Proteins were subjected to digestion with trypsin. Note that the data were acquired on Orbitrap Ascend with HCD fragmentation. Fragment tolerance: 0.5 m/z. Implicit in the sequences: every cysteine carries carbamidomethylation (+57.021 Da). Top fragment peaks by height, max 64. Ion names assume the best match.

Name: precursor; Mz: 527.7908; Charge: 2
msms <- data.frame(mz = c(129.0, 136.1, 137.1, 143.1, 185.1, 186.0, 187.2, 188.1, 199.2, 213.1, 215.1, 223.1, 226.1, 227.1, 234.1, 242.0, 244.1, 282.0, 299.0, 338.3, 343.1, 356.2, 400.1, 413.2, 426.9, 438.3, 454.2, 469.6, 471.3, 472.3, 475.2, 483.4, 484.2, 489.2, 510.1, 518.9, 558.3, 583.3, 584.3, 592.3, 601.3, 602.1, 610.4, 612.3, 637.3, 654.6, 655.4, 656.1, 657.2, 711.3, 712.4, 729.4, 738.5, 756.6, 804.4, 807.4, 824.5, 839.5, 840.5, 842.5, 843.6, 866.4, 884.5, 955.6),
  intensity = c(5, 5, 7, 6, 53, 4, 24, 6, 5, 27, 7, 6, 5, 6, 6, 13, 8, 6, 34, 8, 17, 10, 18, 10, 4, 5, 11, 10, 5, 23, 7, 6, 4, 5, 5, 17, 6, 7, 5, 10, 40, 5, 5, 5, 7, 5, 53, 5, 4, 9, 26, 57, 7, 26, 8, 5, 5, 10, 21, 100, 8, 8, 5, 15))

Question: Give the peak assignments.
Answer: y3 +GTR(+10.01) 343.1; y4 +E 472.3; y5 +E 601.3; y6 +Q 729.4; y7 +L 842.5; y8 +L 955.6; b2 +VL 213.1; b6 712.4; y6-H2O 711.3; y6-H2O 2+ 356.2; y7-H2O 824.5; y1 or a2 185.1; b4 or y4-H2O 454.2; parent-H2O 2+ 518.9; y7 13C 843.6

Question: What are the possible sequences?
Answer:
  VLLQEEGTR(+10.01), very high

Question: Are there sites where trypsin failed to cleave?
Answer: Zero.

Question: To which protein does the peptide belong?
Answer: Desmoplakin (DSP, P15924), residues 1176 to 1184.